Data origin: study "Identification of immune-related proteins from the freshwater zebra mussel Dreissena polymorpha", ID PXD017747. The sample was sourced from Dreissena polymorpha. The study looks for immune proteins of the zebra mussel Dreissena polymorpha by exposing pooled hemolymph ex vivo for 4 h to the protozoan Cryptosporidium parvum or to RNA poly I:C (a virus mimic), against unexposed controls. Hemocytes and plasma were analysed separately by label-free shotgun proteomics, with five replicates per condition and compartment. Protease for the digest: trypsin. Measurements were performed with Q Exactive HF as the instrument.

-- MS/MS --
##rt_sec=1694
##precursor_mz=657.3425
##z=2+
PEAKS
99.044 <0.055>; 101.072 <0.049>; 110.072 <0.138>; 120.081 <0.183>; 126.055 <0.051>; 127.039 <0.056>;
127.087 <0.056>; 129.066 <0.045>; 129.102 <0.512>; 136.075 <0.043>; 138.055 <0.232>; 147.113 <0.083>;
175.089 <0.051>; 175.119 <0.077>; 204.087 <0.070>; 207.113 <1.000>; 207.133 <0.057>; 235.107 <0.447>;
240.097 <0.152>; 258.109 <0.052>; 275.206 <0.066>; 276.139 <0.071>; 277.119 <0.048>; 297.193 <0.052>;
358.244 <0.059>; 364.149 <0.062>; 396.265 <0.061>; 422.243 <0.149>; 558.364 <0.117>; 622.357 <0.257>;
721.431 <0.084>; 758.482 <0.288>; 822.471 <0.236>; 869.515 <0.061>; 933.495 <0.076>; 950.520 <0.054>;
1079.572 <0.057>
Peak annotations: y1 +K at 147.113; y2 +K at 275.206; y3 +M(ox) at 422.243; y5 +TV at 622.357; y6 +V at 721.431; y7 +T at 822.471; y9 +EQ at 1079.572; b2 +SF at 235.107; b3 +E at 364.149; y1-H2O at 129.102; y3-CH4SO at 358.244; y8-NH3 at 933.495; a2 at 207.113; int. EQ-H2O at 240.097; int. EQ at 258.109; int. M(ox)K at 276.139; int. FE at 277.119; immonium Q at 101.072; immonium F at 120.081
Sequences that fit: {"SFEQTVTVM(ox)KK": "99%"}
PTMs: oxidation on M9; Calculated mass: 1312.6697 Da; Precursor error: +0.6 ppm; Explained intensity: 70%; Bond coverage: 8 of 10; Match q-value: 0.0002; Protein match: MIB/HERC2 domain-containing protein (DPMN_077952, A0A9D3YQA5); Species: Dreissena polymorpha; Precursor neutral mass: 1312.670 Da